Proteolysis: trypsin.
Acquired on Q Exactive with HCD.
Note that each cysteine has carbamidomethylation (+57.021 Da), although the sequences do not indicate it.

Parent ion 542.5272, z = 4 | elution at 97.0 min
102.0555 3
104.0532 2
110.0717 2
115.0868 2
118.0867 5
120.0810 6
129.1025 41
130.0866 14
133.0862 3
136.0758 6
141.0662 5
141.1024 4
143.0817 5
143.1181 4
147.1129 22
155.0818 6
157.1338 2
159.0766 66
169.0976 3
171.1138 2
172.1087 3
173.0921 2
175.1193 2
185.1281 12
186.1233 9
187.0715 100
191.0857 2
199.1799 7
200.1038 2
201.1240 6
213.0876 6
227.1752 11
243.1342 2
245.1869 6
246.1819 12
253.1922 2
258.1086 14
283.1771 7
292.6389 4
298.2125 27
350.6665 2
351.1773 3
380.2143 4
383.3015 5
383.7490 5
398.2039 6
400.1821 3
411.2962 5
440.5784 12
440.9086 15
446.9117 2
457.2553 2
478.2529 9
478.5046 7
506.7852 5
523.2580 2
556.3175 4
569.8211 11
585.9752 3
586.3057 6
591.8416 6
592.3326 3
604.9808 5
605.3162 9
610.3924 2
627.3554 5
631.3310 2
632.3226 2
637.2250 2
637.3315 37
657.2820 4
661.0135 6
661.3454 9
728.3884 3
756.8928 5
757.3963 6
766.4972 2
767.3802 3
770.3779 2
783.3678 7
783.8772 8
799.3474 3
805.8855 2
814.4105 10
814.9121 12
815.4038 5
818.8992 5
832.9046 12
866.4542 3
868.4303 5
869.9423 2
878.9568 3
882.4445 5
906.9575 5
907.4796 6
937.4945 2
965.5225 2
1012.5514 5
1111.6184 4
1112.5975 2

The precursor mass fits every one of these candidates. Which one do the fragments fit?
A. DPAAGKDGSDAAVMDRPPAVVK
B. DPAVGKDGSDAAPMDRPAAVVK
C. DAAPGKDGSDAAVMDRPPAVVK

C, namely DAAPGKDGSDAAVMDRPPAVVK.

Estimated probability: 99%
Assignments: 104.05 imm(M) | 115.09 AA-CO internal | 129.10 y(1)-H2O | 130.09 y(1)-NH3 | 141.10 AP-CO internal | 143.08 AA internal | 143.12 AV-CO internal | 147.11 y(1) | 155.08 PG internal | 159.08 a(2) | 169.10 AP internal | 171.11 AV internal | 186.12 GK internal | 187.07 b(2) | 246.18 y(2) | 258.11 b(3) | 283.18 PGK internal | 383.75 y(7)++ | 398.20 PGKD internal | 400.18 b(9)++ | 478.25 y(19)++++ | 478.50 y(19)++++ isotope | 506.79 y(9)++ | 523.26 b(6)-NH3 | 556.32 y(10)++ | 585.98 y(17)+++ | 586.31 y(17)+++ isotope | 591.84 y(11)++ | 604.98 y(18)+++ | 605.32 y(18)+++ isotope | 610.39 y(6) | 627.36 y(12)++ | 637.33 y(19)+++ | 661.01 y(20)+++ | 661.35 y(20)+++ isotope | 728.39 y(14)++ | 756.89 y(15)++ | 757.40 y(15)++ isotope | 766.50 y(7) | 799.35 b(9) | 805.89 y(16)-NH3++ | 814.41 y(16)++ | 814.91 y(16)++ isotope | 869.94 y(17)-NH3++ | 906.96 y(18)++ | 1012.55 y(9) | 1111.62 y(10)